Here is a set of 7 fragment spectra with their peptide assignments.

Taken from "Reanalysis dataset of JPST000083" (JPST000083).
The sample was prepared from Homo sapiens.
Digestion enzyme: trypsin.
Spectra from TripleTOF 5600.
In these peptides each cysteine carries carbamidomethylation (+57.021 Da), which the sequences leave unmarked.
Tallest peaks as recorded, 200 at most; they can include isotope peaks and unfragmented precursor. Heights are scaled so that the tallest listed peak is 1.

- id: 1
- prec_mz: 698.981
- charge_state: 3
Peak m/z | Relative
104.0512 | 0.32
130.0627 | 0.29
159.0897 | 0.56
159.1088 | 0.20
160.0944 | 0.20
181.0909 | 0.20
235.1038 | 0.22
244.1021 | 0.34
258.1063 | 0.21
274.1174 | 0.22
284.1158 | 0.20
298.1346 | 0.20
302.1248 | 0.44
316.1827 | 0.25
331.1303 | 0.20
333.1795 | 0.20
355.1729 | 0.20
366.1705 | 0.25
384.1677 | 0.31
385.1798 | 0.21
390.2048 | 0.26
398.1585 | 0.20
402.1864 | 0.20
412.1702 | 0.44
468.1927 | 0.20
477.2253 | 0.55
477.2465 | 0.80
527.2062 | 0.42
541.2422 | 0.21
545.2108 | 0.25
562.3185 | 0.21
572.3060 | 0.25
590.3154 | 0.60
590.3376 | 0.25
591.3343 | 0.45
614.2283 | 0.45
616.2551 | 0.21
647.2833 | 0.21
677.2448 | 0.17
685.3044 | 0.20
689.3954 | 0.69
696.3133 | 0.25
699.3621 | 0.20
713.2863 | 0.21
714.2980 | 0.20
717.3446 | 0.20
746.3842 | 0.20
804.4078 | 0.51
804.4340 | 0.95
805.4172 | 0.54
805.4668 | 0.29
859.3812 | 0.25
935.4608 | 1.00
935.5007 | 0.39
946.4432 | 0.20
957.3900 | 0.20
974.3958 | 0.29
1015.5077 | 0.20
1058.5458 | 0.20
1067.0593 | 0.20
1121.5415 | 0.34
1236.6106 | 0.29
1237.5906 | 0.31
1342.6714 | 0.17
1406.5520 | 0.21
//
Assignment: EGGWDSVQDWMDVLSGGEK
Certainty: 0.90
Not ruled out: none
Calculated monoisotopic mass: 2093.9000 Da | Intensity explained: 37%
Fragment assignments: 104.0512 (immonium M); 159.0897 (immonium W); 331.1303 (internal-SGGE); 333.1795 (y_3); 390.2048 (y_4); 412.1702 (b_4-H2O); 477.2253 (y_5); 545.2108 (b_5); 572.3060 (y_6-H2O); 590.3154 (y_6); 614.2283 (b_6-H2O); 689.3954 (y_7); 713.2863 (b_7-H2O); 804.4078 (y_8); 859.3812 (b_8); 935.4608 (y_9); 974.3958 (b_9); 1121.5415 (y_10); 1406.5520 (b_12)

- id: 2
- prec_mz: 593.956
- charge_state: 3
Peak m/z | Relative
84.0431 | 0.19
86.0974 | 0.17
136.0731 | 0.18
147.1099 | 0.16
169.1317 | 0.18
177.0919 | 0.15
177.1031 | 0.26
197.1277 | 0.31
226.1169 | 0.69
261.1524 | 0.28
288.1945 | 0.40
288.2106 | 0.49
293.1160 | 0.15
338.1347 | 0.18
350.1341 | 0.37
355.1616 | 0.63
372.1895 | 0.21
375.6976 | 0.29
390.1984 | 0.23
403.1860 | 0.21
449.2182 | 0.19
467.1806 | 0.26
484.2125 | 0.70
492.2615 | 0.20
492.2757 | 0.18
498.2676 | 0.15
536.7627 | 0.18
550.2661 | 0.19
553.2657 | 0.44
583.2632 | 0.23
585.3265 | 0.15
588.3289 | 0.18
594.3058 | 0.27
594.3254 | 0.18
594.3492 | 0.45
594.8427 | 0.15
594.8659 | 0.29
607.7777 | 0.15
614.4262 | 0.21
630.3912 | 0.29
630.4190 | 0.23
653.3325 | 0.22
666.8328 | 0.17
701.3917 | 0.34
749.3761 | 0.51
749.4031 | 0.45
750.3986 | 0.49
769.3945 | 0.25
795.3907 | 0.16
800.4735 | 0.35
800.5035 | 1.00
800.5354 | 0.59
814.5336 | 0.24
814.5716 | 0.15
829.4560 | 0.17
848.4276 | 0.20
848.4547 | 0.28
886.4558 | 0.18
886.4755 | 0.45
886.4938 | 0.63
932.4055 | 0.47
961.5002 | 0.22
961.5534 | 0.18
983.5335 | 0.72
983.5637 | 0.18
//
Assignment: EGYVPQEEVPVYENK
Certainty: 0.99
Not ruled out: none
Calculated monoisotopic mass: 1778.8363 Da | Intensity explained: 17%
Fragment assignments: 84.0431 (immonium E-H2O); 136.0731 (immonium Y); 147.1099 (y_1); 261.1524 (y_2); 350.1341 (b_3); 372.1895 (y_3-H2O); 390.1984 (y_3); 553.2657 (y_4); 749.3761 (y_6); 848.4547 (y_7); 932.4055 (b_8)

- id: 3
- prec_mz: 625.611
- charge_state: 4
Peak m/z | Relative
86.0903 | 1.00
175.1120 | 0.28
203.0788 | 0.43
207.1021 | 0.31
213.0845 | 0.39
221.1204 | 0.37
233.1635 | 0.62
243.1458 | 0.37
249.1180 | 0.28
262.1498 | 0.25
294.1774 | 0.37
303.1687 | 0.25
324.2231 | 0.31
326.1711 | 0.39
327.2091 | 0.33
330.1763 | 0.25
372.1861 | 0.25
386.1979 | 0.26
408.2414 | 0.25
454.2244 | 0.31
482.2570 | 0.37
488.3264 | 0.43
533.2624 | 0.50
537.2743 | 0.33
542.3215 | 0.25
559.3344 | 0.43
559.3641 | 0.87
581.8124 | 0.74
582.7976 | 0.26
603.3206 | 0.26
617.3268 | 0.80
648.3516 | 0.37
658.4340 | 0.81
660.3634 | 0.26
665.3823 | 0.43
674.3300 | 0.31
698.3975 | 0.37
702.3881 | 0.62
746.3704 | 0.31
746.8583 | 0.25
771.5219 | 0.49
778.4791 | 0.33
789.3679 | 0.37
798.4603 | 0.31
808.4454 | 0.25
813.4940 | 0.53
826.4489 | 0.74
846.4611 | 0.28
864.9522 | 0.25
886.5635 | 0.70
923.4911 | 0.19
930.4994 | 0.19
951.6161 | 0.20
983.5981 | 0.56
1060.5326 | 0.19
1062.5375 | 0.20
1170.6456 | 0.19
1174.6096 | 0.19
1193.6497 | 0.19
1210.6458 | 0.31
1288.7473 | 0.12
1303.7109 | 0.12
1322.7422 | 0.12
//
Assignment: RDELLAQHAAGALGLPDLVAVLTR
Certainty: 0.90
Not ruled out: none
Calculated monoisotopic mass: 2498.3969 Da | Intensity explained: 36%
Fragment assignments: 482.2570 (b_8(2+)); 488.3264 (y_4); 559.3641 (y_5); 581.8124 (b_11(2+)); 617.3268 (b_12(2+)); 658.4340 (y_6); 698.3975 (b_6); 702.3881 (b_14(2+)); 771.5219 (y_7); 798.4603 (b_16-H2O(2+)); 808.4454 (b_7-H2O); 826.4489 (b_7); 864.9522 (b_17(2+)); 886.5635 (y_8); 983.5981 (y_9)

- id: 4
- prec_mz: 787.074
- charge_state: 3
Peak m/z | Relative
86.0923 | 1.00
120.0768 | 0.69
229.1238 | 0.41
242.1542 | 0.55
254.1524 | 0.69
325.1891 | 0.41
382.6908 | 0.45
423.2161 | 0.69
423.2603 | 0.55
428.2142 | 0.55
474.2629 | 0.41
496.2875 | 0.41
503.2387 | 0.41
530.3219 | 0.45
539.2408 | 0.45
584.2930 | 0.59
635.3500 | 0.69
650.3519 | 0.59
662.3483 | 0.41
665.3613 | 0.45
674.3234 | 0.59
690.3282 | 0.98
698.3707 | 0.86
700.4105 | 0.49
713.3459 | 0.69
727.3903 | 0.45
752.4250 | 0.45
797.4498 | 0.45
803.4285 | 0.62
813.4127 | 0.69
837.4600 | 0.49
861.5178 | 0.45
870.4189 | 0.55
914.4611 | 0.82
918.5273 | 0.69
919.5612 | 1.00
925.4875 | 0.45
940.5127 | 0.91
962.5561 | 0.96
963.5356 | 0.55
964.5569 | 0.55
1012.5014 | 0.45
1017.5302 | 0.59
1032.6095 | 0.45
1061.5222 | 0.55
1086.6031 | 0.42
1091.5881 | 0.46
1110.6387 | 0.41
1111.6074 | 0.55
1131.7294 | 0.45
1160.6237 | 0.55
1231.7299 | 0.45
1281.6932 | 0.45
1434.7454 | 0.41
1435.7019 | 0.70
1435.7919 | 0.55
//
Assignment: QVPPDLFQPYIEEICQNLR
Certainty: 0.90
Not ruled out: none
Calculated monoisotopic mass: 2358.1678 Da | Intensity explained: 14%
Fragment assignments: 325.1891 (b_3); 650.3519 (b_6); 690.3282 (y_5); 803.4285 (y_6); 914.4611 (y_7-H2O); 925.4875 (b_8); 1061.5222 (y_8)

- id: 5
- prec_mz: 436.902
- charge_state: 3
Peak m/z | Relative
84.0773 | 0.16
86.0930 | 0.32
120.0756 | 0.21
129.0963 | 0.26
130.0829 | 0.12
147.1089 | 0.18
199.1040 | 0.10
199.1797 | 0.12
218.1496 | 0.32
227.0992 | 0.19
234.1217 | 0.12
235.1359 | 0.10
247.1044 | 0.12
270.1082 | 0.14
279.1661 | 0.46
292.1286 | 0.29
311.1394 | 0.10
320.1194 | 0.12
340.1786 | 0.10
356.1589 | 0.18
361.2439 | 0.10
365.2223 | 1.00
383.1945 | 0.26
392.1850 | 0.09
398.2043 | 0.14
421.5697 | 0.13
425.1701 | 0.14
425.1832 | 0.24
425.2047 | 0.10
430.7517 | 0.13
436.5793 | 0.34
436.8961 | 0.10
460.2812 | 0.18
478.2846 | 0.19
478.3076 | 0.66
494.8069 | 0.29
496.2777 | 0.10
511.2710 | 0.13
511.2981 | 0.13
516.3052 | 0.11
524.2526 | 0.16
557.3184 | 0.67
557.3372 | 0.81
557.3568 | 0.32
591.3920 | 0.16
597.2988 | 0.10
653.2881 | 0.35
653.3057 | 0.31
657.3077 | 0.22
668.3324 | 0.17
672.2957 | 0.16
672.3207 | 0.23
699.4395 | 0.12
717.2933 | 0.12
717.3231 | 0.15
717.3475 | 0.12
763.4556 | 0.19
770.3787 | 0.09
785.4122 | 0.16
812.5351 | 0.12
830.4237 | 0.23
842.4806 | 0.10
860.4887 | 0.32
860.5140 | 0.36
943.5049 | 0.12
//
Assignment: NFYVEVPELAK
Certainty: 0.99
Not ruled out: none
Calculated monoisotopic mass: 1307.6762 Da | Intensity explained: 19%
Fragment assignments: 218.1496 (y_2); 234.1217 (a_2); 279.1661 (y_5(2+)); 425.1832 (b_3); 460.2812 (y_4); 524.2526 (b_4); 557.3372 (y_5); 653.2881 (b_5)

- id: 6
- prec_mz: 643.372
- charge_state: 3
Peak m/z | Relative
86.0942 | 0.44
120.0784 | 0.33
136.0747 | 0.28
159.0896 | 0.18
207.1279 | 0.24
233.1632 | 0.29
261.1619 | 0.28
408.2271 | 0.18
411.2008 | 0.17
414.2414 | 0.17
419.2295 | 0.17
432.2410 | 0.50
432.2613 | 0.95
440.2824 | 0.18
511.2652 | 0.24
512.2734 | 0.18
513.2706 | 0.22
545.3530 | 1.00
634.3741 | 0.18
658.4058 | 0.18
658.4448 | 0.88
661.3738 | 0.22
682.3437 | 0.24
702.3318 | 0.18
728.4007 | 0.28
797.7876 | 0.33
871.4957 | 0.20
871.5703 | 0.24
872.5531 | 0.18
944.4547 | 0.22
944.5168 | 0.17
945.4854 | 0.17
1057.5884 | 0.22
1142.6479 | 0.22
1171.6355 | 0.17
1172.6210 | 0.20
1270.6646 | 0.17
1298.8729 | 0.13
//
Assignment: FLTGLEPDAINVLIGSIR
Certainty: 0.90
Not ruled out: none
Calculated monoisotopic mass: 1927.0779 Da | Intensity explained: 30%
Fragment assignments: 86.0942 (immonium L/I); 120.0784 (immonium F); 233.1632 (a_2); 261.1619 (b_2); 414.2414 (y_4-H2O); 419.2295 (b_4); 432.2613 (y_4); 634.3741 (y_12(2+)); 944.4547 (b_9); 1270.6646 (b_12)

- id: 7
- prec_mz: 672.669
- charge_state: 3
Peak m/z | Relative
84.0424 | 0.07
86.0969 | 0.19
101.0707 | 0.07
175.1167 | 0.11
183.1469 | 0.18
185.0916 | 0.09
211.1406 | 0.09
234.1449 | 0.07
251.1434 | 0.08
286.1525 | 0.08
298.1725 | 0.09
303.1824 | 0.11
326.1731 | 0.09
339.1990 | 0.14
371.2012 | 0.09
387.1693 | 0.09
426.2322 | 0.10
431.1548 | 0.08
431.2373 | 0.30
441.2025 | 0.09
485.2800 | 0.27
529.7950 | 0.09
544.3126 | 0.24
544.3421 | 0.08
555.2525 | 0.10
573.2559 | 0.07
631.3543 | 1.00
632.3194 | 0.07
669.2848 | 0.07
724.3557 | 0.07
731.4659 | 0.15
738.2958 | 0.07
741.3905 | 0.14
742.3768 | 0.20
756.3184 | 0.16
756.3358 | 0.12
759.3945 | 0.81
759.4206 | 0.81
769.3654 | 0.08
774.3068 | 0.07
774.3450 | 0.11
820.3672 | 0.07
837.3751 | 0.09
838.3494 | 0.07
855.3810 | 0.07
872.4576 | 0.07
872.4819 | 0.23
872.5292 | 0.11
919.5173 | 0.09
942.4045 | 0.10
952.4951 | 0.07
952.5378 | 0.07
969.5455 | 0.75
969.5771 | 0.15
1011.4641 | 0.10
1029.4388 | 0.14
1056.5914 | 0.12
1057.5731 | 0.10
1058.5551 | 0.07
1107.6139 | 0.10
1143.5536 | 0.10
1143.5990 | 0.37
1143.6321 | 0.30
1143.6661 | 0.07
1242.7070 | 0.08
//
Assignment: ETIDNNSVSSPLQSLQQR
Certainty: 0.99
Not ruled out: none
Calculated monoisotopic mass: 2014.9920 Da | Intensity explained: 60%
Fragment assignments: 86.0969 (immonium L/I); 101.0707 (immonium Q); 175.1167 (y_1); 185.0916 (internal-SP); 286.1525 (y_2-NH3); 303.1824 (y_2); 326.1731 (b_3-H2O); 371.2012 (y_6-H2O(2+)); 431.1548 (internal-DNNS); 431.2373 (y_3); 441.2025 (b_4-H2O); 485.2800 (y_8(2+)); 544.3126 (y_4); 555.2525 (b_5-H2O); 573.2559 (b_5); 631.3543 (y_5); 669.2848 (b_6-H2O); 741.3905 (y_6-H2O); 742.3768 (y_6-NH3); 756.3184 (b_7-H2O); 759.4206 (y_6); 855.3810 (b_8-H2O); 872.4819 (y_7); 942.4045 (b_9-H2O); 952.5378 (y_8-NH3); 969.5455 (y_8); 1029.4388 (b_10-H2O); 1056.5914 (y_9); 1143.5990 (y_10); 1242.7070 (y_11)